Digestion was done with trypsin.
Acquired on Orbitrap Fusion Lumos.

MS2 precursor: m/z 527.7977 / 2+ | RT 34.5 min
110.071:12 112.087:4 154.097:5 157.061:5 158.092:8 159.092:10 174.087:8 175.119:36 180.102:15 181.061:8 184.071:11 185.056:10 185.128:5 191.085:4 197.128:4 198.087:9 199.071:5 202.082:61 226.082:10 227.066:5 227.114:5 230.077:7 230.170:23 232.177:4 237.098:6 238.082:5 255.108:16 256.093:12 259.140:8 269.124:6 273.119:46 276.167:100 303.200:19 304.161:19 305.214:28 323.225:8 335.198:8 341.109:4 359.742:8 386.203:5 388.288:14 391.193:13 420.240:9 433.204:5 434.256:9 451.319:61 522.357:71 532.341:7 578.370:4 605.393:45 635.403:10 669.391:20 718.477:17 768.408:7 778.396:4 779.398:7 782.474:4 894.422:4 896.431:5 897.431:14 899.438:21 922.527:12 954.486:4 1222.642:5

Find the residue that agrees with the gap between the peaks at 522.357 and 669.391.
With a residue mass of 147.035, methionine (M) with oxidation matches the gap of 147.034.

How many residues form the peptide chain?
Length: 7 residues.

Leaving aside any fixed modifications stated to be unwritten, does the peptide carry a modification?
Yes (oxidation on M5 and a TMTpro tag on K7).

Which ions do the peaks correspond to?
451.319 y1 +K[TMTpro]
522.357 y2 +A
669.391 y3 +M[Oxidation]
782.474 y4 +L
202.082 b2 +NS
273.119 b3 +A
386.203 b4 +L
605.393 y3-CH4SO
718.477 y4-CH4SO
922.527 y6-H2O
184.071 b2-H2O
185.056 b2-NH3
255.108 b3-H2O
256.093 b3-NH3
174.087 a2
305.214 whole tag

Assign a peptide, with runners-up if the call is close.
NSALM[Oxidation]AK[TMTpro], probability 99%